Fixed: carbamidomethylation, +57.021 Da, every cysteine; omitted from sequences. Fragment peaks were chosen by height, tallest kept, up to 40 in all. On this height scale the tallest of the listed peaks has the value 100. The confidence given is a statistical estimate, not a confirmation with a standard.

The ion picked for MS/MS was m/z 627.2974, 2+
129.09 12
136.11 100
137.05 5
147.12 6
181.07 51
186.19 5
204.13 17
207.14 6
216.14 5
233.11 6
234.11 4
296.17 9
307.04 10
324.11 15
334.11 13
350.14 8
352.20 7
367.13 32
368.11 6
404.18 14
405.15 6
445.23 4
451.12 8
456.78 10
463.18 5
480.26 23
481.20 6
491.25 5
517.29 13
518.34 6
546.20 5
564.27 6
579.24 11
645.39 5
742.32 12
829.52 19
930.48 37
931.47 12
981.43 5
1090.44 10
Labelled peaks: y1 +K (147.12); y2 +G (204.13); y3 +Y (367.13); y4 +L (480.26); y5 +V (579.24); y6 +Y (742.32); y7 +S (829.52); y8 +T (930.48); y9 +C (1090.44); b2 +YC (324.11); y1-H2O (129.09); y2-H2O (186.19); y3-NH3 (350.14); y4-NH3 (463.18); y8-H2O^2+ (456.78); b2-NH3 (307.04); a2 (296.17); y3 isotope (368.11); y4 isotope (481.20); y8 isotope (931.47)
Sequence: YCTSYVLYGK (99%)
Theoretical neutral mass: 1252.5798 Da; Precursor error: +0.3 ppm; Matched intensity: 49%; Order taken from the database: none

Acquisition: The sample derives from Plasmodium berghei anka. Sample conditions: strain: ANKA. Fragments were measured at unit resolution, so match them within 0.5 m/z.